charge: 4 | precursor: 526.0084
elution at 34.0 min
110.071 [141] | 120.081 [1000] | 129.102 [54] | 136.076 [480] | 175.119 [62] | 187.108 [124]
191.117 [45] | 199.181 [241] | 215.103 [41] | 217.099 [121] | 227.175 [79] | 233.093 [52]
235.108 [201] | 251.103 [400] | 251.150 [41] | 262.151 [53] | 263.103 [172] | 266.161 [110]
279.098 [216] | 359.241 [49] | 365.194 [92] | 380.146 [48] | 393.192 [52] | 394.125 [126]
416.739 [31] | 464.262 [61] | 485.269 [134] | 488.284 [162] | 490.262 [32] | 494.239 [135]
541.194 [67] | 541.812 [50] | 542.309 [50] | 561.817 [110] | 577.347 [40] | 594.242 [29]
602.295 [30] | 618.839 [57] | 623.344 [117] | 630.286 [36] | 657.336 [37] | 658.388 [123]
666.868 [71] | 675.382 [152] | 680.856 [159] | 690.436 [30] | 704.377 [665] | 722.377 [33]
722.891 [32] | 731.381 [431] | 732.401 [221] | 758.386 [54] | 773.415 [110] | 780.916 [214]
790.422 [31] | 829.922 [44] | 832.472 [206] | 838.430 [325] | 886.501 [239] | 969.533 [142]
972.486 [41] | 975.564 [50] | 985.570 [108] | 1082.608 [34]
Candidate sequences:
  FDYDVTDYLHKPITMSR (confident, 99%)
Mods: none | Molecular formula: C95H141N23O29S | Intensity explained: 70% | Cleavages seen: 14 of 16 | Organism: Cellulophaga lytica | Observed mass: 2100.004 Da | Specificity: one end was not made by the enzyme | Order taken from the database: F1-D2, P12-I13
Marked peaks:
110.071 [141] "imm H" | 120.081 [1000] "imm F" | 129.102 [54] "n/a" | 136.076 [480] "imm Y" | 175.119 [62] "y_1" | 187.108 [124] "int DV-CO"
191.117 [45] "n/a" | 199.181 [241] "n/a" | 215.103 [41] "int DV" | 217.099 [121] "n/a" | 227.175 [79] "n/a" | 233.093 [52] "n/a"
235.108 [201] "a_2" | 251.103 [400] "int DY-CO" | 251.150 [41] "int LH" | 262.151 [53] "y_2" | 263.103 [172] "b_2" | 266.161 [110] "int HK"
279.098 [216] "int DY" | 359.241 [49] "n/a" | 365.194 [92] "n/a" | 380.146 [48] "int TDY" | 393.192 [52] "y_3" | 394.125 [126] "int DYD"
416.739 [31] "y_7^2" | 464.262 [61] "n/a" | 485.269 [134] "y_8^2" | 488.284 [162] "n/a" | 490.262 [32] "n/a" | 494.239 [135] "y_4"
541.194 [67] "b_4" | 541.812 [50] "y_9^2" | 542.309 [50] "int YLHK" | 561.817 [110] "n/a" | 577.347 [40] "n/a" | 594.242 [29] "n/a"
602.295 [30] "n/a" | 618.839 [57] "n/a" | 623.344 [117] "y_10^2" | 630.286 [36] "n/a" | 657.336 [37] "n/a" | 658.388 [123] "n/a"
666.868 [71] "n/a" | 675.382 [152] "n/a" | 680.856 [159] "y_11^2" | 690.436 [30] "n/a" | 704.377 [665] "y_6" | 722.377 [33] "y_12-H2O^2"
722.891 [32] "n/a" | 731.381 [431] "y_12^2" | 732.401 [221] "n/a" | 758.386 [54] "n/a" | 773.415 [110] "n/a" | 780.916 [214] "y_13^2"
790.422 [31] "n/a" | 829.922 [44] "y_14-NH3^2" | 832.472 [206] "y_7" | 838.430 [325] "y_14^2" | 886.501 [239] "n/a" | 969.533 [142] "y_8"
972.486 [41] "n/a" | 975.564 [50] "n/a" | 985.570 [108] "n/a" | 1082.608 [34] "y_9"

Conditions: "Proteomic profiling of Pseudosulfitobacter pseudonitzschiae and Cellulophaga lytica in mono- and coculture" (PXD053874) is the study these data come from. Organisms in this study: Cellulophaga lytica and Pseudosulfitobacter pseudonitzschiae. Recorded for this sample: material: cells from agar colonies; medium: RMAR agar (1.2% agar). Digestion: trypsin. Instrument used: Orbitrap Exploris 480. Fragmentation used: HCD.